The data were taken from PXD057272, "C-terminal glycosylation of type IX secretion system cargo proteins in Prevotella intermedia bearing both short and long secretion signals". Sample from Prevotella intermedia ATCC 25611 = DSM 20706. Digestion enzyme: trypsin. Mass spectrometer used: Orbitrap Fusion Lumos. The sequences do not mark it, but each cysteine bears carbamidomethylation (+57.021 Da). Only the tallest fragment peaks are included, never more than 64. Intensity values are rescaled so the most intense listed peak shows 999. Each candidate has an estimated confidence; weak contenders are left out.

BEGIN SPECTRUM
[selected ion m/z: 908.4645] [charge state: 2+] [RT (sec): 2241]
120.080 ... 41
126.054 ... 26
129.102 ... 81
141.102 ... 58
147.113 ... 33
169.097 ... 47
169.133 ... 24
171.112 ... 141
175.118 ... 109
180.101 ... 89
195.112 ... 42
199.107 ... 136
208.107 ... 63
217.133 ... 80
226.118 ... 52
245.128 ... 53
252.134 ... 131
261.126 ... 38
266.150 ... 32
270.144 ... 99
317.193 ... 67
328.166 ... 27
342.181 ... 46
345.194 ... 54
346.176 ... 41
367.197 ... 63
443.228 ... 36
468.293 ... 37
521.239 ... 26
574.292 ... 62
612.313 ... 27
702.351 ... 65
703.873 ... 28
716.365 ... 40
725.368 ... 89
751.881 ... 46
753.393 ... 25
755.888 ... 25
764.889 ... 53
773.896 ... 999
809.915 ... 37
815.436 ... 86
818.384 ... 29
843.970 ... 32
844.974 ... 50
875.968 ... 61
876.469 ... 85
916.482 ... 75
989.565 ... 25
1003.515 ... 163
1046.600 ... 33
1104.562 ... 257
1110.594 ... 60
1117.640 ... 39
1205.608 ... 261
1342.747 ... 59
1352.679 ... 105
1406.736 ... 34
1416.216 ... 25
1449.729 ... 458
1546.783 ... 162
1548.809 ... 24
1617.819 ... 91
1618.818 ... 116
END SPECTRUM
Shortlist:
#1 TPAPPFTTSTLQQEAAR (very high)
PTMs: none | Theoretical neutral mass: 1814.9163 Da | Mass error: -1.0 ppm | Cleavages seen: 13 of 16 | From protein: DNA topoisomerase 1 (topA, A0A2D3L6X6) | Location: 266-282 | Protein's organism: Prevotella intermedia | Stretches of unproven order: T1-P2, Q13-E14
Peaks accounted for: 120.08: Imm-F; 141.10: PA-CO internal; 169.10: PA internal; 171.11: a2; 175.12: y1; 195.11: PP internal; 199.11: b2; 217.13: PF-CO internal; 245.13: PF internal; 252.13: b3-H2O; 266.15: PAP internal; 270.14: b3; 317.19: y3; 328.17: PFT-H2O internal; 342.18: PPF internal; 346.18: PFT internal; 367.20: b4; 443.23: PPFT internal; 574.29: y5; 702.35: y6; 716.37: y13-H2O++; 725.37: y13++; 764.89: y14-H2O++; 773.90: y14++; 815.44: y7; 916.48: y8; 1003.52: y9; 1104.56: y10; 1205.61: y11; 1352.68: y12; 1449.73: y13; 1546.78: y14; 1617.82: y15; 1618.82: y15 iso1